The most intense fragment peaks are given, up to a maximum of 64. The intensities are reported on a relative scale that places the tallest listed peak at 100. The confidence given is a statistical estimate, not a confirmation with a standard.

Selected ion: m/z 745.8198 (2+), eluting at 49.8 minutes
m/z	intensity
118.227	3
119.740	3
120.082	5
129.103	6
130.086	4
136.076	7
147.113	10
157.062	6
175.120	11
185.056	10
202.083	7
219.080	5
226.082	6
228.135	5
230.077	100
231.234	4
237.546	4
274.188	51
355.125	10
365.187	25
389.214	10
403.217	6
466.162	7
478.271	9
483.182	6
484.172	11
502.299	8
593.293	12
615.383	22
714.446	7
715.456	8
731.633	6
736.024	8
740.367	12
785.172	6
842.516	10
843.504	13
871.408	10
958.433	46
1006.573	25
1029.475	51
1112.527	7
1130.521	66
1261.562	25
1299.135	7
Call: NN[+0.9840]MTASMFDLSMK
Est. probability: 50%
Next best: N[+0.9840]NMTASMFDLSMK - 45%
The fragments leave the site open.
Precursor neutral mass: 1489.625 Da
Assignments, assuming the first:
120.082: immonium F
129.103: y1-H2O
130.086: y1-NH3
147.113: y1
202.083: a2
219.080: int. SM
230.077: b2
365.187: y3
478.271: y4
593.293: y5
740.367: y6
871.408: y7
958.433: y8
1029.475: y9
1130.521: y10
1261.562: y11

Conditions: Taxon: Homo sapiens. The digesting enzyme was trypsin. Fragmentation type: HCD.